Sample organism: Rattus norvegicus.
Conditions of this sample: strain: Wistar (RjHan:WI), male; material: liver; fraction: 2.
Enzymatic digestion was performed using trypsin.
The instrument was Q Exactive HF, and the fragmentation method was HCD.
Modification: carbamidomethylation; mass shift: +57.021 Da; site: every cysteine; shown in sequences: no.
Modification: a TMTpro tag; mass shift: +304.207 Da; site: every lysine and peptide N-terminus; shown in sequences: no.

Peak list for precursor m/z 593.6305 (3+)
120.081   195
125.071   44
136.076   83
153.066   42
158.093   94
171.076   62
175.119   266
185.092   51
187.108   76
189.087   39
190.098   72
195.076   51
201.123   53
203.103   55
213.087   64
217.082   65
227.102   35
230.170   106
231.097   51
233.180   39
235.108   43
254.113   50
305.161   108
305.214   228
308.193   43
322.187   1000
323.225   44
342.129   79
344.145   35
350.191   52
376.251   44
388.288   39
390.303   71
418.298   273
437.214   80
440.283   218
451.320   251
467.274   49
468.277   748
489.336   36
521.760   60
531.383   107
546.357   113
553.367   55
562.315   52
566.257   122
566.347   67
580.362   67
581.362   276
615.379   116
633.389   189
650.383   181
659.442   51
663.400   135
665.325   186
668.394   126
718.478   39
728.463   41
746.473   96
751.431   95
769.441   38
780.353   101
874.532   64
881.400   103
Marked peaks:
175.119	y1
322.187	y2
437.214	y3
566.257	y4
665.325	y5
780.353	y6
881.400	y7
468.277	b1
581.362	b2
668.394	b3
769.441	b4
158.093	y1-NH3
305.161	y2-NH3
650.383	b3-H2O
751.431	b4-H2O
440.283	a1
553.367	a2
171.076	ST-H2O internal
189.087	ST internal
201.123	LS internal
203.103	TE-CO internal
213.087	TE-H2O internal
217.082	TD internal
231.097	TE internal
344.145	DVE internal
120.081	immonium F
136.076	immonium Y
305.214	cleaved tag
Plausible peptides:
1. YLSTETDVEDFR (confident, 99%)
PTMs: only the fixed ones
Elemental formula: C72[13C]7H120N16[15N]2O28
Bond coverage: 11 of 11
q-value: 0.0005